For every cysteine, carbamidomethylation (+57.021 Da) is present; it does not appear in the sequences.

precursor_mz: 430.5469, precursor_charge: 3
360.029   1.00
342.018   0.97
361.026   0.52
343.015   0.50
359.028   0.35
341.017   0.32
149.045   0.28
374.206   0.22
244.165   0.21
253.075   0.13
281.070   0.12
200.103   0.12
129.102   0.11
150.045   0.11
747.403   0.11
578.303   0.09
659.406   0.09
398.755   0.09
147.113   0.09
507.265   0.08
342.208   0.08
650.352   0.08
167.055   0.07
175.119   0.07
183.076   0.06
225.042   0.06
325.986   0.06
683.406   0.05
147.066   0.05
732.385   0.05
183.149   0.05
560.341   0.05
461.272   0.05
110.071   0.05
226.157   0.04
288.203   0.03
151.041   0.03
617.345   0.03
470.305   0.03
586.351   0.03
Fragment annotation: 147.113 -> y1 +K, 129.102 -> y1-H2O, 110.071 -> immonium H
Proposed sequence: KFPLCDGSHTK
Match confidence: 55%
Also possible: something else 45%

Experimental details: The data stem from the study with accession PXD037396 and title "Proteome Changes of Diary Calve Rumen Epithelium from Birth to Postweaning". The sample derives from Bos taurus. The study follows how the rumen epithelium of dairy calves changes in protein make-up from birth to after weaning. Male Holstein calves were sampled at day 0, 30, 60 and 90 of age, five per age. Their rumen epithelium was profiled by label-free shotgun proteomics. Experimental condition: strain: Holstein; material: rumen epithelium. The proteins were cleaved with trypsin. Instrument used: Q Exactive HF. Fragmentation used: HCD.